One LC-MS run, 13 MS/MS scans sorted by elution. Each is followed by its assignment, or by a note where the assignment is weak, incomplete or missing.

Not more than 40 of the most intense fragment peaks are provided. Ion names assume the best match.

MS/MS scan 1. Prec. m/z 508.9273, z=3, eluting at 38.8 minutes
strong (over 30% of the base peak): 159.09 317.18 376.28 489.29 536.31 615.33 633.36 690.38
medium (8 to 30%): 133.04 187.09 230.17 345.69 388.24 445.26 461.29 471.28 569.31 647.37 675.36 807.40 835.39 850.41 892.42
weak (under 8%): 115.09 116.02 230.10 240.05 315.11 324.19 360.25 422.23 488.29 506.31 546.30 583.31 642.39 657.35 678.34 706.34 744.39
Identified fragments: 489.29 b3; 536.31 y2; 690.38 y4; 633.36 y3; 376.28 y1; 317.18 y3²⁺; 159.09 imm W; 388.24 b2; 230.17 intact tag; 675.36 b4; 647.37 a4; 471.28 b3-H2O; 133.04 imm C(cam); 461.29 a3; 807.40 a5; 835.39 b5; 892.42 b6; 850.41 y5; 345.69 y4²⁺; 657.35 b4-H2O; 360.25 a2; 315.11 int(C[+57.0215]GP)
Shortlist: {"[+229.1629]-SATWC[+57.0215]GPC[+57.0215]K[+229.1629]": "very high, 99%"}

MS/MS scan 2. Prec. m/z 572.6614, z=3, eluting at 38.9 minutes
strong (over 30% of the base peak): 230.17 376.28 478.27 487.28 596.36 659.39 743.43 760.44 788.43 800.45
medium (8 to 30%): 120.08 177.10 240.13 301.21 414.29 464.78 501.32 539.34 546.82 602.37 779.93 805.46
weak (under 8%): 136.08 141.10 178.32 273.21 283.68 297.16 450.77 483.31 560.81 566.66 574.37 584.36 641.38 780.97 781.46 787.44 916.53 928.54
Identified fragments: 800.45 y5; 596.36 y3; 376.28 y1; 743.43 y4; 487.28 b8²⁺; 478.27 b8-H2O²⁺; 230.17 intact tag; 539.34 y2; 120.08 imm F; 916.53 b7; 136.08 imm Y; 566.66 prec-H2O³⁺; 560.81 b9²⁺
Shortlist: {"ALSTGEK[+229.1629]GFGYK[+229.1629]": "moderate, 80%"}

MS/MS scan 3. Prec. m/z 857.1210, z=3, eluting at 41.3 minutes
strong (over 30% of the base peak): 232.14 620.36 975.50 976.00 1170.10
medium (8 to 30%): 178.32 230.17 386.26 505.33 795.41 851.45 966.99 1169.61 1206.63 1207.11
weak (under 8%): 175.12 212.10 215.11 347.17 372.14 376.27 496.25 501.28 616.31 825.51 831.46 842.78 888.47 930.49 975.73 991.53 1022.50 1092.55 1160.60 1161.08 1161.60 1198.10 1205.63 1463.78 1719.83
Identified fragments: 976.00 y18²⁺ isotope; 232.14 y2; 620.36 b3; 975.50 y18²⁺; 230.17 intact tag; 795.41 y7; 851.45 prec-NH3³⁺; 505.33 b2; 1169.61 b19²⁺; 966.99 y18-NH3²⁺; 1092.55 y10-NH3; 175.12 y1; 1205.63 y11-NH3; 831.46 b5; 496.25 b6²⁺; 616.31 b9-NH3²⁺; 215.11 y2-NH3; 212.10 int(PN); 1160.60 b19-H2O²⁺; 347.17 y3
Shortlist: {"FK[+229.1629]DPNC[+57.0215]VGTVLASRPHTLDGR": "high, 90%"}

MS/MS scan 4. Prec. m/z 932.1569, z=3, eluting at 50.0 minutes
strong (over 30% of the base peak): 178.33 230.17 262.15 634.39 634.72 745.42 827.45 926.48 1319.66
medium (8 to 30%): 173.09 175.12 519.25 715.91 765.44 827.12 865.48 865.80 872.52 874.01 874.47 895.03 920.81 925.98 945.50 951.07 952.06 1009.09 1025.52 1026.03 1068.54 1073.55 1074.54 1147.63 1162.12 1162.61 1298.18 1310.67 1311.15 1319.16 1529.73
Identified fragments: 262.15 y2; 230.17 intact tag; 926.48 prec-NH3³⁺; 745.42 y6; 945.50 y8; 175.12 y1; 715.91 y10²⁺; 827.12 y17³⁺; 951.07 y12²⁺; 173.09 a2; 874.47 y7; 1025.52 b14²⁺; 1073.55 y9; 1310.67 b19²⁺; 519.25 y4
Shortlist: {"AEDGENYDIK[+229.1629]K[+229.1629]QAEILQESR": "high, 90%"}

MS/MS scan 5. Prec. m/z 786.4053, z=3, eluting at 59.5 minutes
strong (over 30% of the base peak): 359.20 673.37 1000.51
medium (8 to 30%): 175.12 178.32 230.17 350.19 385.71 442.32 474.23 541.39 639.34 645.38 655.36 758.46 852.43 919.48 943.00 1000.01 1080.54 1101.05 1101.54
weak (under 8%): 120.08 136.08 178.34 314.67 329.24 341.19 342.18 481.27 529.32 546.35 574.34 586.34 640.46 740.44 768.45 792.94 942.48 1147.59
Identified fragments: 359.20 y3; 1000.51 b13²⁺ isotope; 230.17 intact tag; 1000.01 b13²⁺; 175.12 y1; 1080.54 b7; 852.43 b5; 639.34 y9²⁺; 474.23 y4; 120.08 imm F; 342.18 y3-NH3; 792.94 b9²⁺; 942.48 b12²⁺; 341.19 y3-H2O; 136.08 imm Y; 574.34 b3; 546.35 a3
Shortlist: {"[+229.1629]-SGK[+72.0211]YDLDFK[+229.1629]SPDDPSR": "very low, 35%"}

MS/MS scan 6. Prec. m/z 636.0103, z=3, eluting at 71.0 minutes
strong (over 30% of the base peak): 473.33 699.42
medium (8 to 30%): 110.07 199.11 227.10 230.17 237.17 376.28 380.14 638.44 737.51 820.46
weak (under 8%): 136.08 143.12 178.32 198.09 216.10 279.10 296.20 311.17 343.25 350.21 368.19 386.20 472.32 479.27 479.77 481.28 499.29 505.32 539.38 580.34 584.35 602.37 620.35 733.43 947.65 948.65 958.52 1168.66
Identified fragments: 473.33 y2; 699.42 y4; 199.11 int(PE-CO); 227.10 int(PE); 376.28 y1; 230.17 intact tag; 237.17 y2²⁺; 380.14 int(TYD); 350.21 y4²⁺; 143.12 a2; 602.37 y3; 386.20 b4; 368.19 b4-H2O; 216.10 int(NT); 481.28 b5-H2O; 580.34 b6-H2O; 136.08 imm Y; 198.09 int(NT-H2O); 279.10 int(YD); 499.29 b5
Shortlist: {"GINTLVTYDMVPEPK[+229.1629]": "high, 90%"}

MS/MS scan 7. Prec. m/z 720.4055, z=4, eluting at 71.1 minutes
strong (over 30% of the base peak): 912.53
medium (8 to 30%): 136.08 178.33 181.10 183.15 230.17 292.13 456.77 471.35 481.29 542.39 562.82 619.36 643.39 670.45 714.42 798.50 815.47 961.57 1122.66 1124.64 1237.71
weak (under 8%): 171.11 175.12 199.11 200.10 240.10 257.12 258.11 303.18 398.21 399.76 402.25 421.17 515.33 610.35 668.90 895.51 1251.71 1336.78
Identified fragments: 912.53 y8; 1122.66 y10; 136.08 imm Y; 471.35 b2; 456.77 y8²⁺; 292.13 int(QY); 815.47 y7; 542.39 b3; 714.42 y6; 562.82 b7²⁺; 230.17 intact tag; 481.29 b6²⁺; 619.36 b8²⁺; 670.45 b4; 798.50 b5; 181.10 int(PT-H2O); 1237.71 b8; 1124.64 b7; 643.39 y5; 961.57 b6; 668.90 b9²⁺; 399.76 b5²⁺; 421.17 int(YQE); 515.33 y4; 258.11 int(QE); 175.12 y1; 1336.78 b9; 171.11 int(PT-CO); 402.25 y3; 895.51 y8-NH3; 610.35 b8-H2O²⁺; 1251.71 y11; 200.10 int(AQ); 199.11 int(PT); 240.10 int(QE-H2O); 303.18 y2; 257.12 int(QQ)
Shortlist: {"K[+229.1629]LAQQYYLVYQEPIPTAQLVQR": "very high, 99%"}

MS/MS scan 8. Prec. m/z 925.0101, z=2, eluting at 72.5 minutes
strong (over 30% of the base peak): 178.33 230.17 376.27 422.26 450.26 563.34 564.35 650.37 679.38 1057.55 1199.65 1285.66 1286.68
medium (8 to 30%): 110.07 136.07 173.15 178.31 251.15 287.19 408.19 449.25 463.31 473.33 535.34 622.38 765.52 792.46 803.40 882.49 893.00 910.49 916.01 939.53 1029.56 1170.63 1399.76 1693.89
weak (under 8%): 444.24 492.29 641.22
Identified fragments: 230.17 intact tag; 450.26 b2; 650.37 b4; 564.35 y3; 563.34 b3; 1199.65 y8; 1286.68 y9; 376.27 y1; 679.38 y4; 1057.55 b7; 422.26 a2; 1285.66 b9; 939.53 y6; 535.34 a3; 287.19 b1; 792.46 y5; 136.07 imm Y; 463.31 y2; 910.49 b6; 1029.56 a7; 622.38 a4; 1170.63 b8; 1399.76 y10; 882.49 a6; 916.01 prec-H2O²⁺; 408.19 int(PYF)
Shortlist: {"[+229.1629]-GYISPYFIN[+0.9840]TSK[+229.1629]": "very high, 99%"}

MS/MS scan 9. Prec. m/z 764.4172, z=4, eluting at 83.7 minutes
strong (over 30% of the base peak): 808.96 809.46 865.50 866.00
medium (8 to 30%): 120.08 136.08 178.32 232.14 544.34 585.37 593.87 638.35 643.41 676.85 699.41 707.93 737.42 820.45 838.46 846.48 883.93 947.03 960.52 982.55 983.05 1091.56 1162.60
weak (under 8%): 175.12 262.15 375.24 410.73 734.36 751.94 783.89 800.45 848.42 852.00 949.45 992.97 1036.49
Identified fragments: 809.46 b10²⁺ isotope; 808.96 b10²⁺; 866.00 b11²⁺ isotope; 865.50 b11²⁺; 593.87 b6²⁺; 136.08 imm Y; 585.37 y5; 643.41 b7²⁺; 960.52 y8; 544.34 b5²⁺; 699.41 y6; 846.48 y7; 707.93 b8²⁺; 120.08 imm F; 1091.56 y9; 983.05 b13²⁺ isotope; 1162.60 y10; 947.03 b12²⁺; 982.55 b13²⁺; 262.15 y2; 175.12 y1; 375.24 y3
Shortlist: {"[+229.1629]-KK[+229.1629]GWEVVESDLYAMNFNPIISR": "low, 55%", "K[+229.1629]K[+229.1629]GWEVVESDLYAMNFNPIISR": "low, 40%"}
The doubt is over which residue is modified.

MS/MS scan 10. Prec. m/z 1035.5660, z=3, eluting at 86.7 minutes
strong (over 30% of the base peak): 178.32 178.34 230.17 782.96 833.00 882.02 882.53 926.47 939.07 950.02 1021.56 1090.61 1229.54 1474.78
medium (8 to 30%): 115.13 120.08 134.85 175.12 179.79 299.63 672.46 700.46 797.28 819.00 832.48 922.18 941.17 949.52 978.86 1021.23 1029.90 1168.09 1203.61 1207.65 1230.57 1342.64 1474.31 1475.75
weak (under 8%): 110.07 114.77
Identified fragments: 230.17 intact tag; 882.53 b13²⁺ isotope; 950.02 y15²⁺ isotope; 926.47 y8; 882.02 b13²⁺; 782.96 b11²⁺; 1229.54 y11; 949.52 y15²⁺; 1207.65 b10; 832.48 b12²⁺; 1342.64 y12; 175.12 y1; 1029.90 prec-NH3³⁺; 700.46 b5; 672.46 a5; 120.08 imm F
Shortlist: {"TAIGK[+229.1629]AGYTDK[+229.1629]VVIGMDVAASEFFR": "high, 90%"}

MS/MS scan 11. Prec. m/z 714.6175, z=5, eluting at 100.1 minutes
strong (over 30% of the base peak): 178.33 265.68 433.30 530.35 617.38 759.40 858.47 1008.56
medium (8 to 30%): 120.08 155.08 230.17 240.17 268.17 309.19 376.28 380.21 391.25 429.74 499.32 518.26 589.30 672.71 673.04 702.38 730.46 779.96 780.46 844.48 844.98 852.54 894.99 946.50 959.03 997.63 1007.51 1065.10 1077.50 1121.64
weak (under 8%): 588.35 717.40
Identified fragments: 530.35 y3; 617.38 y4; 265.68 y3²⁺; 759.40 b5; 858.47 b6; 1008.56 b14²⁺; 433.30 y2; 959.03 b13²⁺; 730.46 y5; 376.28 y1; 1065.10 b15²⁺; 589.30 b3; 844.98 b11²⁺ isotope; 997.63 y8; 1121.64 b16²⁺; 702.38 b4; 155.08 int(PG); 268.17 int(PGI); 230.17 intact tag; 780.46 b10²⁺ isotope; 844.48 b11²⁺; 309.19 y4²⁺; 779.96 b10²⁺; 499.32 y8²⁺; 894.99 b12²⁺; 518.26 b2; 717.40 int(TEK[+229.1629]E); 588.35 int(TEK[+229.1629])
Shortlist: {"[+229.1629]-C[+57.0215]QALGVITEK[+229.1629]ETQVILLDTPGIISPGK[+229.1629] as its M+1 isotope": "very high, 99%"}

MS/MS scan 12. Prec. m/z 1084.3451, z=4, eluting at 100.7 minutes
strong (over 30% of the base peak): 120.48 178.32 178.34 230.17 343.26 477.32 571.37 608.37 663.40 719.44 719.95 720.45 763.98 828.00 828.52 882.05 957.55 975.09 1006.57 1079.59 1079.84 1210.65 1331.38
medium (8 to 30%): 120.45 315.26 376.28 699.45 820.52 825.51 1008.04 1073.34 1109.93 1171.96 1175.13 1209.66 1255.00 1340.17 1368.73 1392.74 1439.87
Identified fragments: 230.17 intact tag; 1079.84 prec-NH3⁴⁺ isotope; 1079.59 prec-NH3⁴⁺; 571.37 b3; 957.55 b14²⁺; 763.98 b10²⁺; 608.37 y3; 1006.57 y7; 343.26 b1; 828.00 b11²⁺; 477.32 y2; 699.45 b9²⁺; 315.26 a1; 376.28 y1; 1008.04 y13²⁺; 820.52 y5
Shortlist: {"[+229.1629]-IIDVVK[+229.1629]TGIEQGSDAGYLC[+57.0215]ESQK[+229.1629]FGELVMTK[+229.1629] as its M+2 isotope": "high, 85%"}

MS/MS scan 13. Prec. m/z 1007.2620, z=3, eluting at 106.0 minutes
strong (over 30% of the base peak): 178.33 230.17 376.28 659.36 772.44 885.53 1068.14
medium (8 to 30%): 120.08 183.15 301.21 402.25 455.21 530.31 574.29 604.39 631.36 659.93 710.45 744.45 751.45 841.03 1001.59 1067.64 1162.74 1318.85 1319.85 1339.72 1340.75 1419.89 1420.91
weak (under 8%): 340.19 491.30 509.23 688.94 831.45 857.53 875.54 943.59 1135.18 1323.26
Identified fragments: 885.53 b6; 772.44 b5; 659.36 b4; 376.28 y1; 230.17 intact tag; 1068.14 y14²⁺ isotope; 659.93 y7²⁺; 455.21 int(PIED); 1319.85 y7 isotope; 1318.85 y7; 301.21 b1; 120.08 imm F; 751.45 y4; 530.31 b3; 402.25 b2; 710.45 y8²⁺; 631.36 a4; 1067.64 y14²⁺; 744.45 a5; 1339.72 b10; 604.39 y3; 1419.89 y8; 340.19 int(PIE); 491.30 y2; 857.53 a6; 943.59 int(PLK[+229.1629]FLD)
Shortlist: {"[+229.1629]-ATQELIPIEDFITPLK[+229.1629]FLDK[+229.1629] as its M+1 isotope": "very high, 99%"}

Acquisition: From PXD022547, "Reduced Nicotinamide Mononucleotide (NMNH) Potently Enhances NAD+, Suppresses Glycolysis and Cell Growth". Sample organism: Homo sapiens. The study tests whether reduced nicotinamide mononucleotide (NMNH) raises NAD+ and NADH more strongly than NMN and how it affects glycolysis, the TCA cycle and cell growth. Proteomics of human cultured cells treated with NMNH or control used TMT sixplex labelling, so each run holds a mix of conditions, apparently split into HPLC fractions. Sample details: material: cultured cells. Protease for the digest: trypsin. Acquisition details: instrument Orbitrap Fusion Lumos, fragmentation HCD.